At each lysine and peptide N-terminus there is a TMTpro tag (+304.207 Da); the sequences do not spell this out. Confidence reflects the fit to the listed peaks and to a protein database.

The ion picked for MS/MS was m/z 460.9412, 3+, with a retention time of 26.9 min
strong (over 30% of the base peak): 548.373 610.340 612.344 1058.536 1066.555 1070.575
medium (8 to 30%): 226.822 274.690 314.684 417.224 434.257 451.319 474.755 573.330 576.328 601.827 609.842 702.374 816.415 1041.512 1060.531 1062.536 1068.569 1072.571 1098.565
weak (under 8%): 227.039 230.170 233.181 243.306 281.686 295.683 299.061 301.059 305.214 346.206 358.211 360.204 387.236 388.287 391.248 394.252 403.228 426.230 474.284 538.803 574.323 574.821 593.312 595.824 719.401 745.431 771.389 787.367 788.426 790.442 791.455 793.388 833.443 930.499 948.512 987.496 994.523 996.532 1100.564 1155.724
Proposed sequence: RQ[Deamidated]EGGPK
Conf.: 90%
Mass error: -0.0 ppm | Explained intensity: 17% | Bonds covered: 4 of 6 | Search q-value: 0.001 | Protein match: ATP-dependent RNA helicase (rhlB, Q6MHS8) | Protein's organism: Bdellovibrio bacteriovorus
Fragment ions: 274.690 [y2++]; 295.683 [b2++]; 305.214 [tag ion]; 360.204 [b3++]; 417.224 [b5++]; 451.319 [y1]; 548.373 [y2]; 573.330 [b2-NH3]; 702.374 [b3-NH3]; 719.401 [b3]; 791.455 [y5]; 816.415 [b5-NH3]; 833.443 [b5]; 930.499 [b6]

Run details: The enzyme used for digestion was trypsin. Acquisition instrument: Orbitrap Fusion Lumos.